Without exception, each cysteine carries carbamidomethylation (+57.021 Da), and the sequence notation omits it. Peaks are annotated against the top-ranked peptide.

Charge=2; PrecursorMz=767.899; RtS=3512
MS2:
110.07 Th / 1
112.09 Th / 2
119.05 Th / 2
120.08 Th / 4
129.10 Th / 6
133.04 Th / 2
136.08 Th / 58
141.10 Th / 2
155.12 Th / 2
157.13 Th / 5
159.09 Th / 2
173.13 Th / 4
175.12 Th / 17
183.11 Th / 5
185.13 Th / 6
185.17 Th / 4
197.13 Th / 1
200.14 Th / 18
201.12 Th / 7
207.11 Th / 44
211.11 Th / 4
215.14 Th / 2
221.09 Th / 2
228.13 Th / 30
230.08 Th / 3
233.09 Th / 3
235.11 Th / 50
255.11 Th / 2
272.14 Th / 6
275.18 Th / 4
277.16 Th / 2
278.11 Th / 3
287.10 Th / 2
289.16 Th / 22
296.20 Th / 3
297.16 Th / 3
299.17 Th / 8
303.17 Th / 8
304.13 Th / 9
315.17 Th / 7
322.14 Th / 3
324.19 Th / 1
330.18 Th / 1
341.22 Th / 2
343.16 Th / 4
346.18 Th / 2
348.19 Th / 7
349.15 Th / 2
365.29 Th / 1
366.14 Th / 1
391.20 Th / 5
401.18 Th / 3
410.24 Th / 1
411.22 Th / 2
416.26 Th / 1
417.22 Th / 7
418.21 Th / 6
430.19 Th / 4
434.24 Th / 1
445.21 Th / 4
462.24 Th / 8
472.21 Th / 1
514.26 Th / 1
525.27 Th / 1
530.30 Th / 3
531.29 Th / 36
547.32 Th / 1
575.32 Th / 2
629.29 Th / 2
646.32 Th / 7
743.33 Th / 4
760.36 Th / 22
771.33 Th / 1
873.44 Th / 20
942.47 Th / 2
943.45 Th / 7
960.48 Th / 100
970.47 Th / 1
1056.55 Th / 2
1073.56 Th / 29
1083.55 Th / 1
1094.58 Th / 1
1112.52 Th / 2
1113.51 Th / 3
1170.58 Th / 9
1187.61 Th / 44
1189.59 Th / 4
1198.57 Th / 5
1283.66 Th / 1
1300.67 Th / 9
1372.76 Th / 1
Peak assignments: immonium R-17 = 112.09; immonium Y = 136.08; int. AI-28 = 157.13; int. IS-28 = 173.13; y1 = 175.12; int. IS-18 = 183.11; int. AI = 185.13; int. IN-28 = 200.14; int. IS = 201.12; a2 = 207.11; int. IN = 228.13; int. ND = 230.08; b2 = 235.11; y2-17 = 272.14; y2 = 289.16; int. NIS-18 = 297.16; int. AIN = 299.17; int. NIS = 315.17; b3-18 = 330.18; int. INI = 341.22; int. LND = 343.16; b3 = 348.19; y3-17 = 401.18; y3 = 418.21; int. SLND = 430.19; a4 = 434.24; b4-17 = 445.21; b4 = 462.24; int. NDIE = 472.21; y4-17 = 514.26; y4 = 531.29; b5 = 575.32; y5-17 = 629.29; y5 = 646.32; y6-17 = 743.33; y6 = 760.36; y7 = 873.44; y8-18 = 942.47; y8-17 = 943.45; y8 = 960.48; y9 = 1073.56; y10-17 = 1170.58; y10 = 1187.61; y11-17 = 1283.66
Candidate: YAINISLNDIENR
Estimated probability: 99%
PTMs: none; Calculated mass: 1533.7787 Da; Matched intensity: 82%; Cleavages seen: 11 of 12; Protein: Rhodanese domain-containing protein (HMPREF9195_00704, A0AA87TFB9); Measured neutral mass: 1533.783 Da; Residues the ladder does not order: Y1-A2

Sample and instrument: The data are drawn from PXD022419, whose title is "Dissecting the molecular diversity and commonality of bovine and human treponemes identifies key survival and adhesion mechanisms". Sample details: material: cell pellet. The proteins had been digested by trypsin. Instrument = Q Exactive.